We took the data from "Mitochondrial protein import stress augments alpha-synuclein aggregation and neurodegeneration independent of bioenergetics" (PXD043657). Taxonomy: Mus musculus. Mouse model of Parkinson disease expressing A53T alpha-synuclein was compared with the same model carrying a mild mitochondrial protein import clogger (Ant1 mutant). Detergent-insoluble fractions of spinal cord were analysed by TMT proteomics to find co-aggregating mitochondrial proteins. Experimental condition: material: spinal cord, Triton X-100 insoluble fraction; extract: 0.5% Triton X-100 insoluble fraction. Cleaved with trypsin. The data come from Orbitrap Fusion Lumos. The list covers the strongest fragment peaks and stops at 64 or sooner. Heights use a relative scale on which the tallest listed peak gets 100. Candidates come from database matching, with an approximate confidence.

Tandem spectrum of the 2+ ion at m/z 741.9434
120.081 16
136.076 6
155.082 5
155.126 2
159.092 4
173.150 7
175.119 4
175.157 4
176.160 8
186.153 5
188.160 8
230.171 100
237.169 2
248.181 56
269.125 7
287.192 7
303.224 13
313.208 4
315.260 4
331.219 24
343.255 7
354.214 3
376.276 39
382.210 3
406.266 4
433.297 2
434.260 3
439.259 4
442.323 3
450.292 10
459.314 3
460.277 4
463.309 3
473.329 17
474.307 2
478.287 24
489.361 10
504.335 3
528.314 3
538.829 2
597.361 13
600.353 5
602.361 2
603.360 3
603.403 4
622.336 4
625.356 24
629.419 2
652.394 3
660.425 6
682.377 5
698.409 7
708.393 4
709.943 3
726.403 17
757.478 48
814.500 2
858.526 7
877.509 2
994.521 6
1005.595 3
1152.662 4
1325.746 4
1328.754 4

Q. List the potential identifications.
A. (tmt)-TFFTPGNLK(tmt)
Conf.: 99%

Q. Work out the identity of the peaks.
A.
120.081	imm F
155.082	int(PG)
230.171	tag ion
269.125	int(PGN)
303.224	a1
331.219	b1
376.276	y1
382.210	int(PGNL)
450.292	a2
460.277	b2-H2O
478.287	b2
489.361	y2
597.361	a3
603.403	y3
625.356	b3
660.425	y4
698.409	a4
708.393	b4-H2O
726.403	b4
757.478	y5
858.526	y6
994.521	b7
1005.595	y7
1152.662	y8

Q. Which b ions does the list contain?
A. b1, b2, b3, b4 and b7.